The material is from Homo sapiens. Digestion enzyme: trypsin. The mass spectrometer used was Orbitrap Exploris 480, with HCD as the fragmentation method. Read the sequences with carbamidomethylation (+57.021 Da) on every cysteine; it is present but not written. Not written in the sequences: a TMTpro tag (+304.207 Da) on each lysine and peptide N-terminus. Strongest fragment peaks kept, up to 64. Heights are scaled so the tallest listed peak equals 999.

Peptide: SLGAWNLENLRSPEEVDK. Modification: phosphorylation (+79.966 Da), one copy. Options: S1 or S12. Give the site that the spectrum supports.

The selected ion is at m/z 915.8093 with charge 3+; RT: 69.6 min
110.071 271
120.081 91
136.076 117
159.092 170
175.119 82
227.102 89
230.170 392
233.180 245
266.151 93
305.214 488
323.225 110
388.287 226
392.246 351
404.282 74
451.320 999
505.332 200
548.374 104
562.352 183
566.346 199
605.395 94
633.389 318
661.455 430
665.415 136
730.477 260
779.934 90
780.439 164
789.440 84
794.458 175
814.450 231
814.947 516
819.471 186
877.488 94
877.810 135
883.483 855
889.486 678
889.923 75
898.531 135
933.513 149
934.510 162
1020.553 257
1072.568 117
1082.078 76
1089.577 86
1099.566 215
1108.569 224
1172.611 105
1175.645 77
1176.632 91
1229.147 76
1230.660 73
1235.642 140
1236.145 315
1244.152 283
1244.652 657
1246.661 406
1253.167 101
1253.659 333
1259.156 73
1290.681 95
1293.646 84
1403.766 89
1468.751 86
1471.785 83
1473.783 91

The modification is on S12: SLGAWNLENLRS[Phospho]PEEVDK. The ion evidence from b1 at 392.246, b2 at 505.332 and b4 at 633.389 matches a modified S12 and not a modification on S1.

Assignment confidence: 99%
Marked peaks: immonium W 159.092, intact tag 305.214, b1 392.246, y1 451.320, b2 505.332, b3 562.352, y2 566.346, a4 605.395, b4 633.389, y3 665.415, b11++ 779.934, b11++ isotope 780.439, y4 794.458, b12-H3PO4++ 814.450, b5 819.471, b6 933.513, b6 isotope 934.510, y6 1020.553, y7-H3PO4 1089.577, b8 1175.645